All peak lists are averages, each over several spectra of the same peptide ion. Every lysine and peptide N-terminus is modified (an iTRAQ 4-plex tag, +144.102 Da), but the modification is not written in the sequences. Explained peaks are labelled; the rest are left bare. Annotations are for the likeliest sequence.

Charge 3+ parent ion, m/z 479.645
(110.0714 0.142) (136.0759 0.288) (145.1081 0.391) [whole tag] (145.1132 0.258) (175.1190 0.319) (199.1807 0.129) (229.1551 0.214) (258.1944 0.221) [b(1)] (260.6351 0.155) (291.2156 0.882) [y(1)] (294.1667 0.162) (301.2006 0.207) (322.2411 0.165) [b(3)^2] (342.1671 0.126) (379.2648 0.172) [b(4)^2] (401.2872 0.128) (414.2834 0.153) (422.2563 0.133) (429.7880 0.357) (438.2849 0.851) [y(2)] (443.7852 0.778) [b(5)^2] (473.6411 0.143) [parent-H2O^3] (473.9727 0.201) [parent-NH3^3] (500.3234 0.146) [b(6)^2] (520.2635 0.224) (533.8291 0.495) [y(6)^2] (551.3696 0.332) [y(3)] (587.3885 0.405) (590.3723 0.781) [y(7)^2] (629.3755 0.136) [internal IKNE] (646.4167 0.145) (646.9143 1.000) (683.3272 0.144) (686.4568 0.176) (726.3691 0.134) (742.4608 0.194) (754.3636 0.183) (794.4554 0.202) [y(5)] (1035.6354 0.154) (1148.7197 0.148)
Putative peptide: IIKNEIFK
Confidence in the match: 99%
Molecular formula: C60[13C]9H117N14[15N]3O15
Calculated mass: 1435.9128 Da
Order not shown by the fragments: none

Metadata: Sample: Plasmodium falciparum. The fragmentation method was HCD.